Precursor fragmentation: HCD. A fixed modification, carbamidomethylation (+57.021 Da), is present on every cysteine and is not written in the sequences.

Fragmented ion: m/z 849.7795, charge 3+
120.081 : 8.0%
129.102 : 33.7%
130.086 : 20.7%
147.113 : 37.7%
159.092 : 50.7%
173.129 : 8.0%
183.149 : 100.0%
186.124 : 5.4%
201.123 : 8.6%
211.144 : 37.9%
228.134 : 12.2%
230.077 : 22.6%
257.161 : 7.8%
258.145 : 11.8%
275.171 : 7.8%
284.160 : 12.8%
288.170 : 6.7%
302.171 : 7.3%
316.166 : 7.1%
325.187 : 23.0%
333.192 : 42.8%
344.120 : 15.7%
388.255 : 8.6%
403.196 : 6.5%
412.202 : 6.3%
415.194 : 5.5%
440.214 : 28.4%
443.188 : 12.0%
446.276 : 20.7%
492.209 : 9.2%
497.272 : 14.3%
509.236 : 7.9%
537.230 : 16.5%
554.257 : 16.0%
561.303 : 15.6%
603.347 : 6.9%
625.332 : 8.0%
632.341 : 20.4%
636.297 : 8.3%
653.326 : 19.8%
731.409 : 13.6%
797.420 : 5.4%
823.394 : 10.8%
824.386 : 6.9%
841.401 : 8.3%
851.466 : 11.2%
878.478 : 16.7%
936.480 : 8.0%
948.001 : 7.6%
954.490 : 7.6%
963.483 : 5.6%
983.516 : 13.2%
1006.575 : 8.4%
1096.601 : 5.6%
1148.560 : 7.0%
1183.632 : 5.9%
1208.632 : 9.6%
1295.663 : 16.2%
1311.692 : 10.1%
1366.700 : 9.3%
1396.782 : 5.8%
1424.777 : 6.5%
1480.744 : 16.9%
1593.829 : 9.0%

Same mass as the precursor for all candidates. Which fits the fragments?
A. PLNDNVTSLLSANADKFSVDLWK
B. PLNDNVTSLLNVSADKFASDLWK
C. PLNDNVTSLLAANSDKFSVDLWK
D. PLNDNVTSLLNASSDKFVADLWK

Candidate D, PLNDNVTSLLNASSDKFVADLWK. How many b and y ions does each candidate match? 16 for A, 16 for B, 15 for C and 22 for D.

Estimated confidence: 0.99
Explained peaks: 183.15 [a(2)], 159.09 [immonium W], 333.19 [y(2)], 211.14 [b(2)], 147.11 [y(1)], 129.10 [y(1)-H2O], 440.21 [b(4)], 325.19 [b(3)], 230.08 [internal ND], 130.09 [y(1)-NH3], 446.28 [y(3)], 632.34 [y(5)], 653.33 [b(6)], 1480.74 [y(13)], 878.48 [y(7)], 537.23 [b(5)-NH3], 1295.66 [y(11)], 554.26 [b(5)], 344.12 [internal NDN], 561.30 [y(4)], 731.41 [y(6)], 284.16 [internal TSL-H2O], 228.13 [internal LN], 443.19 [internal NDNV], 823.39 [b(8)-H2O], 1208.63 [y(10)], 1366.70 [y(12)], 1593.83 [y(14)], 201.12 [internal VT], 1006.58 [y(8)], 636.30 [b(6)-NH3], 841.40 [b(8)], 120.08 [immonium F], 936.48 [b(9)-H2O], 625.33 [a(6)], 173.13 [internal VT-CO], 954.49 [b(9)], 948.00 [y(17)++], 302.17 [internal TSL], 316.17 [y(2)-NH3], 824.39 [b(8)-NH3], 415.19 [internal DLW], 797.42 [y(14)++]